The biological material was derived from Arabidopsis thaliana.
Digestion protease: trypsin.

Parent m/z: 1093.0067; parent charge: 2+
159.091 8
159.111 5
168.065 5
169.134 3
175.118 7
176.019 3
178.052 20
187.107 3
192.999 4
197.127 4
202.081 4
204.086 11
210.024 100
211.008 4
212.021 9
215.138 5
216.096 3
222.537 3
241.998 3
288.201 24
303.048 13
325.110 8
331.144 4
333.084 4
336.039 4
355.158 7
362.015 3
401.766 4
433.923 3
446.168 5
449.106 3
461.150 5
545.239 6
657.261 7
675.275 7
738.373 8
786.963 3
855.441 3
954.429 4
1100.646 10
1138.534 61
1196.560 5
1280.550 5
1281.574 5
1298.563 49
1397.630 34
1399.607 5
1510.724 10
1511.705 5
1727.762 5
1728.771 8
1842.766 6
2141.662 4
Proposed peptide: LTQDGC[Carbamidomethyl]IVC[Carbamidomethyl]PSTDSTFDLR, probable
Intensity explained: 46% | Cleavages seen: 9 of 18 | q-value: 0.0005 | Neutral mass: 2183.999 Da
Ion assignments:
159.091 8 ?
159.111 5 ?
168.065 5 ?
169.134 3 ?
175.118 7 y1
176.019 3 ?
178.052 20 ?
187.107 3 ?
192.999 4 ?
197.127 4 b2-18
202.081 4 ?
204.086 11 ?
210.024 100 ?
211.008 4 ?
212.021 9 ?
215.138 5 b2
216.096 3 ?
222.537 3 ?
241.998 3 ?
288.201 24 y2
303.048 13 ?
325.110 8 ?
331.144 4 int(GC[Carbamidomethyl]I)
333.084 4 int(DGC[Carbamidomethyl])
336.039 4 ?
355.158 7 ?
362.015 3 ?
401.766 4 ?
433.923 3 ?
446.168 5 int(DGC[Carbamidomethyl]I)
449.106 3 ?
461.150 5 ?
545.239 6 ?
657.261 7 b6-18
675.275 7 b6
738.373 8 y6
786.963 3 ?
855.441 3 ?
954.429 4 ?
1100.646 10 ?
1138.534 61 y10
1196.560 5 ?
1280.550 5 y11-18
1281.574 5 ?
1298.563 49 y11
1397.630 34 y12
1399.607 5 ?
1510.724 10 y13
1511.705 5 ?
1727.762 5 y15
1728.771 8 y15 iso1
1842.766 6 ?
2141.662 4 ?